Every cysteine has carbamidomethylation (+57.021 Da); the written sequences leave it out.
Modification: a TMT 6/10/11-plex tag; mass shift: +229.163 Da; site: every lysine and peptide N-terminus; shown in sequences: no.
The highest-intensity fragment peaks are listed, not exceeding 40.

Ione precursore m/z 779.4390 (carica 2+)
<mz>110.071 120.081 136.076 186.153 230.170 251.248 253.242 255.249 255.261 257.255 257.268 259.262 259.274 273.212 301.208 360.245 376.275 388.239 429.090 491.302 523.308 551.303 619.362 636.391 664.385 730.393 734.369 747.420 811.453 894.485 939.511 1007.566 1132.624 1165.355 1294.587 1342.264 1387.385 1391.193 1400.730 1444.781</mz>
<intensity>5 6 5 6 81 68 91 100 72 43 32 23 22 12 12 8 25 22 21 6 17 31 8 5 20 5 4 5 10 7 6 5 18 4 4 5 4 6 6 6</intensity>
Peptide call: ASYLFQQDK 0.99
Calculated mass: 1556.8604 Da; Error: +1.9 ppm; Matched intensity: 35%; Bond coverage: 8 of 8; Source protein: Glutamate decarboxylase like 1 (A0A3Q2D713); Organism: Cyprinodon variegatus; Order not shown by the fragments: none
Marked peaks: 230.170 [cleaved tag], 551.303 [b3], 376.275 [y1], 388.239 [b2], 664.385 [b4], 523.308 [a3], 273.212 [a1], 301.208 [b1], 811.453 [b5], 360.245 [a2], 619.362 [y3], 894.485 [y5], 120.081 [imm. F], 939.511 [b6], 491.302 [y2], 730.393 [y4-NH3], 747.420 [y4], 636.391 [a4], 1007.566 [y6], 136.076 [imm. Y]

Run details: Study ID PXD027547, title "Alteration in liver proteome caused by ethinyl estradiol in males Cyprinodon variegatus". The biological source of the sample is Cyprinodon variegatus. Conditions of this sample: run type: fraction series; material: liver; sex: male; TMT mix: 5 ethinyl estradiol 100 ng/L pools and 5 solvent control (DMSO) pools; time: 7 days exposure. Digestion enzyme: trypsin. Note that the instrument was LTQ Orbitrap Elite.